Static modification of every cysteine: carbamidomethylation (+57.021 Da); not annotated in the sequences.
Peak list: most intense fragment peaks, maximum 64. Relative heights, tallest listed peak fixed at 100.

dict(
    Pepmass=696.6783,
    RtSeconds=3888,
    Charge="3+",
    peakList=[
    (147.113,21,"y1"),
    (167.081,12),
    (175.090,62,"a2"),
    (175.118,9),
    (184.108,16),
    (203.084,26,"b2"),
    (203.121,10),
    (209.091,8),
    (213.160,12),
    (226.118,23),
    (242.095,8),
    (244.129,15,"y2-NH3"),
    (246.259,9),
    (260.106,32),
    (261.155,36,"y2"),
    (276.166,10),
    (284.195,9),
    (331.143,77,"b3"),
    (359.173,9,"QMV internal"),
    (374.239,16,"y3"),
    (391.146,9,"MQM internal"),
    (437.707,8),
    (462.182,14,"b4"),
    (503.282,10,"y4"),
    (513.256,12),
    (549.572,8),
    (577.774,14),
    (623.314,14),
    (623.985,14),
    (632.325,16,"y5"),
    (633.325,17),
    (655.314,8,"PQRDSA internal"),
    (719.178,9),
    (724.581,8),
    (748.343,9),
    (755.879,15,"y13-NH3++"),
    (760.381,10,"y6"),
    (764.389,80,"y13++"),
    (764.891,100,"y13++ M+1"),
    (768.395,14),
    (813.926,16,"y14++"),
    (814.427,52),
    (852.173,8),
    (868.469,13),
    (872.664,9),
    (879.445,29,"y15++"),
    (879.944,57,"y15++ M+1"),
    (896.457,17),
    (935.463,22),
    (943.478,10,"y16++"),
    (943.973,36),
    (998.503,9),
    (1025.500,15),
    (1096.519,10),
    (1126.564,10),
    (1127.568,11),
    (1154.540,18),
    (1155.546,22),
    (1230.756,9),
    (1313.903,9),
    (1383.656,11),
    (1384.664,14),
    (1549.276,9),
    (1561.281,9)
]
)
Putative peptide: AMQMVPQRDSALQEELNK (0.99)
Mods: none
Elemental formula: C86H146N26O30S2
Precursor error: -0.4 ppm
Explained intensity: 52%
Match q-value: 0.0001
Protein match: Actinin alpha 4 (ACTN4, A0A671W9K9)
Protein positions: 682-699
Taxon: Sparus aurata

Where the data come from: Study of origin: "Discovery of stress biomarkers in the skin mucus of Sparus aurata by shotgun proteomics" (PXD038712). organism=Sparus aurata. Conditions of this sample: material: skin mucus; treatment: hypoxia. The protein sample was treated with trypsin for digestion. Acquired on Q Exactive.